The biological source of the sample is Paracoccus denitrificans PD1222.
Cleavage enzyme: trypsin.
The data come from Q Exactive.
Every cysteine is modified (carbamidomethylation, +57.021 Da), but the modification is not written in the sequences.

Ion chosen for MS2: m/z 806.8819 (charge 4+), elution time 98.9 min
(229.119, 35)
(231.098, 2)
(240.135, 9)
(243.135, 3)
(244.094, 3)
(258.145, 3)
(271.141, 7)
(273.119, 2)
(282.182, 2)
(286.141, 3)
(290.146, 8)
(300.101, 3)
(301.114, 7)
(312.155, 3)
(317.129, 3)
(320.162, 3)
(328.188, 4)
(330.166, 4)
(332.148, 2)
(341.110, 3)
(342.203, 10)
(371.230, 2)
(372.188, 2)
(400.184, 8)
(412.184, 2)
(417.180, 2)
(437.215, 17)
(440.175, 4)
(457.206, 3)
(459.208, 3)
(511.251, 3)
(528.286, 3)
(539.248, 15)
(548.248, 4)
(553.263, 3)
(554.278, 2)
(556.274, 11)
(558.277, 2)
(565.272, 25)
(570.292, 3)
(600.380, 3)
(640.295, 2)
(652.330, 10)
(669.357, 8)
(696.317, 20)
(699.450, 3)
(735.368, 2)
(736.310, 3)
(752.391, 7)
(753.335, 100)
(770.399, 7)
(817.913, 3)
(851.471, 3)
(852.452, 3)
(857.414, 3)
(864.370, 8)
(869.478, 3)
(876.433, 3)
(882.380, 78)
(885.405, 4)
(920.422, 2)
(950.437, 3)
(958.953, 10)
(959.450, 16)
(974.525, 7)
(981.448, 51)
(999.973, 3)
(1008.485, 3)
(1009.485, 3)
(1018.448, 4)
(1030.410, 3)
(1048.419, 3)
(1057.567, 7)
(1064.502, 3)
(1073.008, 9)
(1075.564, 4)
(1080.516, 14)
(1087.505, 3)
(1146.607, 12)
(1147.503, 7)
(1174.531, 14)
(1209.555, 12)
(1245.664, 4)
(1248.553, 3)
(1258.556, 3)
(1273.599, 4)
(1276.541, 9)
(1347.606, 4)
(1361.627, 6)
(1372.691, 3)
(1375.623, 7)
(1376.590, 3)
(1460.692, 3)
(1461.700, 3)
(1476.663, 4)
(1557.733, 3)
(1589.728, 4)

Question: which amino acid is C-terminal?
Arginine, i.e. R.

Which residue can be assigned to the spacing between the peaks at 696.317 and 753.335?
That is a gap of 57.018, so it matches glycine (G) (residue mass 57.021).

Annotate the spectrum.
229.119 = int. VE; 231.098 = int. ET; 244.094 = int. NE; 271.141 = b3; 273.119 = y2-NH3; 286.141 = int. EGV; 290.146 = y2; 301.114 = int. GNE; 312.155 = int. TVE-H2O; 317.129 = int. GMQ; 328.188 = int. VEV; 330.166 = int. TVE; 371.230 = int. GVIT; 372.188 = a4; 400.184 = b4; 417.180 = int. VEGM; 437.215 = y3; 440.175 = b5-NH3; 457.206 = b5; 459.208 = int. TVEE; 539.248 = b6-NH3; 548.248 = y4-NH3; 556.274 = b6; 565.272 = y4; 652.330 = b7-NH3; 669.357 = b7; 696.317 = y5; 736.310 = y6-NH3; 752.391 = b8-H2O; 753.335 = y6; 770.399 = b8; 851.471 = b9-H2O; 852.452 = b9-NH3; 864.370 = y7-H2O; 869.478 = b9; 882.380 = y7; 950.437 = b18-NH3++; 958.953 = b18++; 959.450 = b18++ isotope; 981.448 = y8; 999.973 = b19-NH3++; 1008.485 = b19++; 1064.502 = b20-NH3++; 1073.008 = b20++; 1080.516 = y9; 1209.555 = y10

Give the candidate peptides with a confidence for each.
VGNEGVITVEENKGMETEVEVVEGMQFDR
Reliability: 0.99

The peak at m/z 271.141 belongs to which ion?
m/z 271.141 is due to b3, that is, the first 3 residues (VGN), charge 1+.

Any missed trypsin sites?
Missed cleavages: 1; C-terminal to K13.

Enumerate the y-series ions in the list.
y2, y3, y4, y5, y6, y7, y8, y9 and y10.

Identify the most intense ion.
Assignment for m/z 753.335: y6, i.e. the last 6 residues (GMQFDR), charge 1+.